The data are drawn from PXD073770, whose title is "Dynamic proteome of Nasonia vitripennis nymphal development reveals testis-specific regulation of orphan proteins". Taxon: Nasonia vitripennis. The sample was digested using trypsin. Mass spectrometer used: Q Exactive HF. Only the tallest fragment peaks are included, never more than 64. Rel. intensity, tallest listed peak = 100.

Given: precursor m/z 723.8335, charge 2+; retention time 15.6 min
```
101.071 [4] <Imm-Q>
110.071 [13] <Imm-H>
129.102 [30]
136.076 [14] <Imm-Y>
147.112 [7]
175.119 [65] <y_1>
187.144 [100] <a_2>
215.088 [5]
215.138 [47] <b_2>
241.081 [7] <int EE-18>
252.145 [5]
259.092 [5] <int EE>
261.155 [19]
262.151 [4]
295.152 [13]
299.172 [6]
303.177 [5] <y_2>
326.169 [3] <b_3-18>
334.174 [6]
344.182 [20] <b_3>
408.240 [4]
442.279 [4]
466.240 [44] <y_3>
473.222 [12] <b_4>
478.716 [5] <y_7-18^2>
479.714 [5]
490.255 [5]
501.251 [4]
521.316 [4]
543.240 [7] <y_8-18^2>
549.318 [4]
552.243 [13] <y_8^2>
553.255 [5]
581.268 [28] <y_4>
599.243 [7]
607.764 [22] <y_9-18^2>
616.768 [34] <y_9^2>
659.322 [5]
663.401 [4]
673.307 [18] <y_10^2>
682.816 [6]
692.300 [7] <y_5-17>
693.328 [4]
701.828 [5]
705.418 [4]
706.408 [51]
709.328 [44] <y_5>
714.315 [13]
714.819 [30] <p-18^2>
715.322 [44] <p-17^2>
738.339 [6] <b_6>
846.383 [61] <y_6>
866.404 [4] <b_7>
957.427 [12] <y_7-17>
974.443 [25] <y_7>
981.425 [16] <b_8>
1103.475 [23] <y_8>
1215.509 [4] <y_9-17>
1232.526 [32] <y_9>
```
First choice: TLEEQHQDYQR (confidence 99%)
Calculated mass: 1445.6535 Da
Explained intensity: 77%
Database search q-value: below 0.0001
Protein: Trichohyalin (100123358, A0A7M7IVG6)
Position in protein: 515-525
Organism: Nasonia vitripennis
Order taken from the database: none